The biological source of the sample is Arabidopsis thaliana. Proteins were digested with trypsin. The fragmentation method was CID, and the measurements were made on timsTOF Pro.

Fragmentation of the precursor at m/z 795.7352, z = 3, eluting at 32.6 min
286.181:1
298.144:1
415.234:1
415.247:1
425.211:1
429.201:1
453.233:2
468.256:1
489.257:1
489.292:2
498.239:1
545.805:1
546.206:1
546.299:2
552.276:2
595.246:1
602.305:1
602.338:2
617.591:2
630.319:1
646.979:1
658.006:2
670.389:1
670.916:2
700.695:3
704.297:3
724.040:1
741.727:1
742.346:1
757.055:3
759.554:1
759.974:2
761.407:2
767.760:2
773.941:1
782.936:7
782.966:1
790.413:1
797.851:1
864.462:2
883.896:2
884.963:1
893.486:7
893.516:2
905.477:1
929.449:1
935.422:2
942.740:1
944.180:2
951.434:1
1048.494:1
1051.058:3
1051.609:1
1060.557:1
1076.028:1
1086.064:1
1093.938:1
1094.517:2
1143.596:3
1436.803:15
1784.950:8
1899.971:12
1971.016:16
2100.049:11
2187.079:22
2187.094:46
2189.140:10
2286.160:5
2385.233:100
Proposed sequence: VVSEADGYQPHLIAPEQGYRR, 99%
Modifications: none
Formula: C105H161N31O33
Calculated monoisotopic mass: 2384.1873 Da
Error: -1.5 ppm
Neutral mass: 2384.184 Da
Marked peaks: 286.181 -> b3 | 298.144 -> int(APE) | 453.233 -> y7++ | 468.256 -> b5-H2O | 700.695 -> y18+++ | 773.941 -> y13-H2O++ | 782.936 -> y13++ | 790.413 -> y6-H2O | 864.462 -> y14++ | 905.477 -> y7 | 1143.596 -> y20++ | 1436.803 -> y12 | 1784.950 -> y15 | 1899.971 -> y16 | 1971.016 -> y17 | 2100.049 -> y18 | 2187.079 -> y19 | 2286.160 -> y20 | 2385.233 -> p